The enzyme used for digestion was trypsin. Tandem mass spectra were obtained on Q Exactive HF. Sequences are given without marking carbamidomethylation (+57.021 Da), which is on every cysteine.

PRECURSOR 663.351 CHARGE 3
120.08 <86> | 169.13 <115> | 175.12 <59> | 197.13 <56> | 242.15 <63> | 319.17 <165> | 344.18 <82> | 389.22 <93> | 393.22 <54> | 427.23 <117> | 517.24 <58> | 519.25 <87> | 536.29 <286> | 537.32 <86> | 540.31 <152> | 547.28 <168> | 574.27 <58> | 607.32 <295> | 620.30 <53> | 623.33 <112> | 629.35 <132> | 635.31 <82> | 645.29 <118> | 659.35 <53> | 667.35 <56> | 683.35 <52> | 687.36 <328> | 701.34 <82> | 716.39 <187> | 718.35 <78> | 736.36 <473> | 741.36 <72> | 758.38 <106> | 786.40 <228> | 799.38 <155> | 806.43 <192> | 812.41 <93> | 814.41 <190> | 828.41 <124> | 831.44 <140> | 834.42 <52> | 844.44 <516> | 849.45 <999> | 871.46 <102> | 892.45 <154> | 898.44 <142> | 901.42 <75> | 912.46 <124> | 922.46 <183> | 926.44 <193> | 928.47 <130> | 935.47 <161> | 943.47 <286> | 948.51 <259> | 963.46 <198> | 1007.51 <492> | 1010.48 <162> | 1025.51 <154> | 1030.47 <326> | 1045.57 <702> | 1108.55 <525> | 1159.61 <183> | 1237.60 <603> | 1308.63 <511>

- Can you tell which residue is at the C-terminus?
  Lysine (K).

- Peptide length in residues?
  19 residues in total.

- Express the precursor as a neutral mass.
  Computed: 1987.031 Da. Method: (m/z − 1.00728) × 3.

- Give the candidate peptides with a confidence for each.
  1) IQNAIM[Oxidation]AANPVLEAFGNAK	almost certain, 99%

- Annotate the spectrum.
  389.22 → y4
536.29 → y5 +F
607.32 → y6 +A
736.36 → y7 +E
849.45 → y8 +L
948.51 → y9 +V
1045.57 → y10 +P
1159.61 → y11 +N
242.15 → b2 +IQ
427.23 → b4 +NA
540.31 → b5 +I
687.36 → b6 +M[Oxidation]
758.38 → b7 +A
943.47 → b9 +AN
519.25 → y5-NH3
718.35 → y7-H2O
831.44 → y8-H2O
741.36 → b7-NH3
926.44 → b9-NH3
659.35 → a6
169.13 → internal-PV-CO
197.13 → internal-PV
120.08 → F immonium

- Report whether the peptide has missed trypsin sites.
  Missed cleavages: none.